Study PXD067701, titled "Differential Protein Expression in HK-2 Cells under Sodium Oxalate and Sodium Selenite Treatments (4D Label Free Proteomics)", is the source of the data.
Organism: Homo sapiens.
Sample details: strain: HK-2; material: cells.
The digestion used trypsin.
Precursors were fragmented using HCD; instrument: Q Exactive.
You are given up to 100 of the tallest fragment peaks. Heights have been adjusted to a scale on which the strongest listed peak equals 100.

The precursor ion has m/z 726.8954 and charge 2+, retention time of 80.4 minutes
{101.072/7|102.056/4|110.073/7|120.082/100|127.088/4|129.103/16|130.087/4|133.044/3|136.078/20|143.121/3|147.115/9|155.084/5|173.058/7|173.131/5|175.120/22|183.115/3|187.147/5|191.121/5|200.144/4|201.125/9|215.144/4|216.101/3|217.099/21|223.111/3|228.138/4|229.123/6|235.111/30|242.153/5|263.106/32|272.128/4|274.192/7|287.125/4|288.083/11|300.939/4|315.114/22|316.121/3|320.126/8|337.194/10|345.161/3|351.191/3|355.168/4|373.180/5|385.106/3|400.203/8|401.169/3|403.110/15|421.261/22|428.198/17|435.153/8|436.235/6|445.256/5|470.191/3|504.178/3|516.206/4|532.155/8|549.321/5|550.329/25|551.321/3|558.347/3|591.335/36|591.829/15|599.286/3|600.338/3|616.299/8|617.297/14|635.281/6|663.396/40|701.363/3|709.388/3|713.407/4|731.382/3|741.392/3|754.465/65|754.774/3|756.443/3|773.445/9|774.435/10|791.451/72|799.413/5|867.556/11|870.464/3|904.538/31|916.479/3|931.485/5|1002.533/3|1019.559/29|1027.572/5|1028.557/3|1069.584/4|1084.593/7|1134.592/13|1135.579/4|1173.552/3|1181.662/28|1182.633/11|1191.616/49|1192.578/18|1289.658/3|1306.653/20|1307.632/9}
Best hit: DGVPGC(cam)LPVLAAAGR (secure)
Molecular formula: C62H105N19O19S
Monoisotopic mass: 1451.7555 Da
Precursor mass error: +14.3 ppm
Intensity explained: 17%
Source protein: Methionine--tRNA ligase, cytoplasmic (MARS1, P56192)
Organism: Homo sapiens
Neutral mass: 1451.776 Da
Stretches of unproven order: D1-G2, P8-V9, A11-G14
Fragment annotation: 133.04 is Imm-C(cam); 173.06 is b2; 175.12 is y1; 272.13 is b3; 445.26 is y5; 558.35 is y6; 591.34 is y12 2+; 754.47 is y8; 867.56 is y9; 1027.57 is y10; 1084.59 is y11; 1181.66 is y12